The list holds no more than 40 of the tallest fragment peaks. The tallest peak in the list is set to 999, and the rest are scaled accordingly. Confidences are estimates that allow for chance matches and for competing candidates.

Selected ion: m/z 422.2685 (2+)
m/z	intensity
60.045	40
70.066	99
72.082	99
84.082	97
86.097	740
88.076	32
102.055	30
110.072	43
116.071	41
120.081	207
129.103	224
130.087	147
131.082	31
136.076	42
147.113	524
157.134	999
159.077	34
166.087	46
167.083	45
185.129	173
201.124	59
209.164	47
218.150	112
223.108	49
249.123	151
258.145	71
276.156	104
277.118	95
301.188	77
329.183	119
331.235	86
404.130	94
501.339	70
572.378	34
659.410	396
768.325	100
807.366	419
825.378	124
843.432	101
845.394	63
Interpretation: AISAGLIAK (prob. 0.98)
Modifications: none | Chemical formula: C38H70N10O11 | Theoretical neutral mass: 842.5226 Da | Explained intensity: 64% | Cleavages seen: 6 of 8 | From protein: Transcription elongation factor A protein 3 (TCEA3, O75764) | Residues: 261-269 | Organism: Homo sapiens | Order taken from the database: A1-I2, G5-L6
Annotated peaks: [(60.05, "immonium S"), (84.08, "immonium K-NH3"), (86.10, "immonium L/I"), (129.10, "y_1-H2O"), (130.09, "y_1-NH3"), (131.08, "internal SA-CO"), (147.11, "y_1"), (157.13, "a_2"), (159.08, "internal SA"), (185.13, "b_2"), (201.12, "y_2-NH3"), (218.15, "y_2"), (329.18, "internal ISAG"), (331.24, "y_3"), (501.34, "y_5"), (572.38, "y_6"), (659.41, "y_7")]

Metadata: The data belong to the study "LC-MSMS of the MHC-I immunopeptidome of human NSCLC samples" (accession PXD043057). The sample originates from Homo sapiens. Sample details: material: lung tumor tissue; clinical group: non-small cell lung carcinoma; extract: MHC class I immunoprecipitation (W6/32), eluted peptides. Enzyme: none (no digestion step). The instrument in this experiment was orbitrap.